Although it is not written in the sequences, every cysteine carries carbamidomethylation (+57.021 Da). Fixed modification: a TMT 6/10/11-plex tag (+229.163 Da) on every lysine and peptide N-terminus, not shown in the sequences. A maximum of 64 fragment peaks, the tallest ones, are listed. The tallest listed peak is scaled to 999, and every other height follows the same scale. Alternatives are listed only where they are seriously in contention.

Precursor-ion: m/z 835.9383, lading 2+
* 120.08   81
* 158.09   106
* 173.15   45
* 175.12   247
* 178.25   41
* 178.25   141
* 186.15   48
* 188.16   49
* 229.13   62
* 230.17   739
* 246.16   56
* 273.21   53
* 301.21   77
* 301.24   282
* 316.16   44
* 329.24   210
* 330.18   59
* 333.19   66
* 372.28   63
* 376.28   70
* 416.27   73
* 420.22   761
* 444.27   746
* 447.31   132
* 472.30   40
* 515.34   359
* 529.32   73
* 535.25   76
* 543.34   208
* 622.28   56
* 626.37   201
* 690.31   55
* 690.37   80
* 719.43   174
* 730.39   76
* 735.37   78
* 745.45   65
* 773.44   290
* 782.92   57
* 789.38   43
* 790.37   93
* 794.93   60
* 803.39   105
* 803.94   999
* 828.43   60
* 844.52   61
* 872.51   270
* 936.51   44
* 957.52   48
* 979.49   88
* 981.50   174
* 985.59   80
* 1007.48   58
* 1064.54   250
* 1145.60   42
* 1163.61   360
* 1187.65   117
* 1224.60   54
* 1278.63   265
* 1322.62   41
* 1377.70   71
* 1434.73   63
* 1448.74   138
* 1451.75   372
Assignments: {"175.12": "y1 +R", "246.16": "y2 +A", "333.19": "y3 +S", "420.22": "y4 +S", "535.25": "y5 +D", "622.28": "y6 +S", "735.37": "y7 +I", "981.50": "y9 +FV", "329.24": "b1 +V", "444.27": "b2 +D", "543.34": "b3 +V", "690.37": "b4 +M(ox)", "936.51": "b6 +FV", "158.09": "y1-NH3", "229.13": "y2-NH3", "316.16": "y3-NH3", "1064.54": "y10-CH4SO", "1163.61": "y11-CH4SO", "1278.63": "y12-CH4SO", "626.37": "b4-CH4SO", "773.44": "b5-CH4SO", "872.51": "b6-CH4SO", "985.59": "b7-CH4SO", "1187.65": "b9-CH4SO", "301.24": "a1", "416.27": "a2", "515.34": "a3", "803.94": "prec-CH4SO++", "120.08": "imm(F)", "230.17": "tag ion"}
Peptide call: VDVM(ox)FVISDSSAR
Match confidence: 0.99
Modifications: oxidation on M4 | Elemental formula: C69[13C]4H120N17[15N]O24S | Error: +4.3 ppm | Matched intensity: 73% | Cleavages seen: 11 of 12 | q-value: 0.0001 | Protein match: Cobyrinic acid ac-diamide synthase (Dhaf_2794, B8FX99) | Protein positions: 149-161 | Observed mass: 1669.862 Da

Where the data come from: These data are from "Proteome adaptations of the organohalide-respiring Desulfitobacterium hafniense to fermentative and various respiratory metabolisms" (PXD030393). Biological source: Desulfitobacterium hafniense DCB-2. Desulfitobacterium hafniense strain DCB-2 was grown in six conditions (pyruvate fermentation and five respiratory combinations of electron donors: pyruvate, lactate, H2; and acceptors: fumarate, the organohalide 3-chloro-4-hydroxyphenylacetate) to identify proteins linked to each energy metabolism. Triplicate cultures (18 samples) were split over two TMT10plex sets with a pooled bridge channel, each set fractionated into 12 OFF-Gel fractions. Experimental condition: strain: DCB-2; material: cells; extract: OFF-Gel peptide fraction; fraction: 01. enzyme=trypsin. Acquisition details: instrument Orbitrap Fusion Lumos, fragmentation HCD.